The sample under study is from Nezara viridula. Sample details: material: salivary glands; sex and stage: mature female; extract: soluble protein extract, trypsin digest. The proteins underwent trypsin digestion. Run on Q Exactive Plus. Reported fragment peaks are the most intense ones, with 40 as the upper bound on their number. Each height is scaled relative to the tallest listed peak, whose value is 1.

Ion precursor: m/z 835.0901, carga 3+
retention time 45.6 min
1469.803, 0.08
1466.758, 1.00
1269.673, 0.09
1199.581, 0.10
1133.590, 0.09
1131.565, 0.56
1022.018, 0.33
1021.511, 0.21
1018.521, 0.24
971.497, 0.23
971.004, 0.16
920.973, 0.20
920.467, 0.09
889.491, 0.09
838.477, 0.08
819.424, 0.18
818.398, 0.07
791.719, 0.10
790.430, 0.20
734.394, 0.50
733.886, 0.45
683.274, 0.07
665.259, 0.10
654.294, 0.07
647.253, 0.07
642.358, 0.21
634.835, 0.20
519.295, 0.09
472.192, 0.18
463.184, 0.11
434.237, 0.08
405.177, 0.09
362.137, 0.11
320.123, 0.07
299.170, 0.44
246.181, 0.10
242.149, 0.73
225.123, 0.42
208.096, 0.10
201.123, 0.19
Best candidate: LQGYTTMEIPTHLEIQEC[Carbamidomethyl]LVK
Reliability: 99%
Formula: C110H179N27O35S2
Precursor error: -0.5 ppm
Backbone bonds with an ion: 12 of 20
Protein: Ufm1-specific protease 2 (NEZAVI_LOCUS3342, A0A9P0H2B9)
Position in protein: 436-456
Taxon: Nezara viridula
Measured neutral mass: 2502.248 Da
Interpreted peaks:
1469.803, 0.08 ?
1466.758, 1.00 y(12)+
1269.673, 0.09 ?
1199.581, 0.10 ?
1133.590, 0.09 ?
1131.565, 0.56 y(19)++
1022.018, 0.33 y(17)++ isotope
1021.511, 0.21 y(17)++
1018.521, 0.24 y(8)+
971.497, 0.23 y(16)++ isotope
971.004, 0.16 y(16)++
920.973, 0.20 y(15)++ isotope
920.467, 0.09 y(15)++
889.491, 0.09 y(7)+
838.477, 0.08 ?
819.424, 0.18 ?
818.398, 0.07 ?
791.719, 0.10 ?
790.430, 0.20 y(13)++
734.394, 0.50 y(12)++ isotope
733.886, 0.45 y(12)++
683.274, 0.07 ?
665.259, 0.10 ?
654.294, 0.07 ?
647.253, 0.07 ?
642.358, 0.21 ?
634.835, 0.20 y(10)++
519.295, 0.09 y(4)+
472.192, 0.18 ?
463.184, 0.11 int. TTME
434.237, 0.08 ?
405.177, 0.09 ?
362.137, 0.11 int. TME
320.123, 0.07 ?
299.170, 0.44 b(3)+
246.181, 0.10 y(2)+
242.149, 0.73 b(2)+
225.123, 0.42 b(2)-NH3+
208.096, 0.10 ?
201.123, 0.19 ?